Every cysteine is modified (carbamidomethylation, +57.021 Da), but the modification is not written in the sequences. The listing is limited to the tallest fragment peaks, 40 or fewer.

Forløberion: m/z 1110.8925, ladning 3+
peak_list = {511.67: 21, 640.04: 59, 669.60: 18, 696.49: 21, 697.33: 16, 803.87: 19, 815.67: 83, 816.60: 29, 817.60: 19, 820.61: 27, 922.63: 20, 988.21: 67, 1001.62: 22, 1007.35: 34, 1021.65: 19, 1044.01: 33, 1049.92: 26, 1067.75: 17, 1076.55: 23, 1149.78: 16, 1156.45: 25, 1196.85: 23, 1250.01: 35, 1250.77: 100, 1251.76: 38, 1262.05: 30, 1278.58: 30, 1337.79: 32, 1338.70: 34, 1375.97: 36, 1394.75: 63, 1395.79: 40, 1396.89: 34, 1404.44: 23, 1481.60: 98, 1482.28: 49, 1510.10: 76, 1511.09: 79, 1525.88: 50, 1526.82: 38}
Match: SPQGPGGGGINVQEILTSIMGSPNSHPSEELLK (fairly high, 90%)
Mods: none | Elemental formula: C142H232N40O50S | Calculated monoisotopic mass: 3329.6562 Da | Intensity explained: 66% | Observed mass: 3329.656 Da
Ions assigned:
815.67: y7
1250.77: y11
1337.79: y12
669.60: y12++
1394.75: y13
1525.88: y14
1262.05: y23++
1375.97: y26++
1404.44: y27++
1481.60: y29++
988.21: y29+++
1510.10: y30++
1049.92: y31+++
922.63: b11
1021.65: b12
1149.78: b13
1278.58: b14
696.49: b15++
803.87: b17++ or y22+++
816.60: y7 isotope
1251.76: y11 isotope
1338.70: y12 isotope
1395.79: y13 isotope
1526.82: y14 isotope

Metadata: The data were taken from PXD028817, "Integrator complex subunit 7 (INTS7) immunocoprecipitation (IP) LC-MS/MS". Species sampled: Mus musculus. Sample conditions: strain: C57BL/6; material: bone marrow mesenchymal stem cells; treatment: anti-INTS7 immunoprecipitation; medium: mouse BM-MSC complete medium; extract: anti-INTS7 immunoprecipitate, in-gel digest. The proteins underwent trypsin digestion. The instrument in this experiment was LTQ Orbitrap Velos. The fragment scans are low resolution (about ±0.5 m/z).